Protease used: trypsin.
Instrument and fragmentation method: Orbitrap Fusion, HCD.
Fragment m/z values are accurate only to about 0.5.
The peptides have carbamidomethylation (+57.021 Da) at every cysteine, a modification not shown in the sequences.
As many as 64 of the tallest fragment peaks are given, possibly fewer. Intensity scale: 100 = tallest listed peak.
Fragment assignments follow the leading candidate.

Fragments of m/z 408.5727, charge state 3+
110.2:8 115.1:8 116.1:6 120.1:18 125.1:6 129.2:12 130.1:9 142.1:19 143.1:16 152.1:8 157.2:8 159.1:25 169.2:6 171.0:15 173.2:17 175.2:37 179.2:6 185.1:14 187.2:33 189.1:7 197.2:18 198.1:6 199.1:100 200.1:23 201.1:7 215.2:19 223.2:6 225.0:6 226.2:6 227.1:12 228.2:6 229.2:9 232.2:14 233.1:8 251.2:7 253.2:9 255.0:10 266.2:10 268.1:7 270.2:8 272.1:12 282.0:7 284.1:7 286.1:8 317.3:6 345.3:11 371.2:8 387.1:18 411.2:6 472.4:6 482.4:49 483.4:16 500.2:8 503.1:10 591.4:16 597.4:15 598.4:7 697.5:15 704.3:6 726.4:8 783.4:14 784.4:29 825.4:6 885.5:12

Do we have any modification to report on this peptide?
Nope.

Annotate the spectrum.
y1 +R = 175.2 | y2 +G = 232.2 | y3 +L = 345.3 | y3++ = 173.2 | y4 +H = 482.4 | y5 +D = 597.4 | y7 +SV = 783.4 | y1-H2O = 157.2 | a2 = 199.1 | Imm-H = 110.2 | y4 13C = 483.4 | y5 13C = 598.4

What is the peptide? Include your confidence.
LILTSVDHLGR
Confidence: secure, 99%

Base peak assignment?
The peak at m/z 199.1 belongs to a2, i.e. the first 2 residues (LI), charge 1+, minus CO.